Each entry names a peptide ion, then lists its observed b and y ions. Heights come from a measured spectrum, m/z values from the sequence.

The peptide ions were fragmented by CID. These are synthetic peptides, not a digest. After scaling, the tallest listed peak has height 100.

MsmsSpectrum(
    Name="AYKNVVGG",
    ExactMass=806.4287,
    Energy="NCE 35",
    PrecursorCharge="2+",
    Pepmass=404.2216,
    peaks=[(133.061, 27, "y2"), (232.129, 11, "y3"), (235.108, 20, "b2"), (288.661, 4, "b5^2"), (331.198, 3, "y4"), (338.195, 24, "b6^2"), (363.203, 4, "b3"), (366.706, 26, "b7^2"), (368.703, 6, "y7^2"), (445.241, 9, "y5"), (477.246, 3, "b4"), (573.336, 69, "y6"), (576.314, 24, "b5"), (675.382, 100, "b6"), (732.404, 1, "b7"), (736.399, 3, "y7")]
)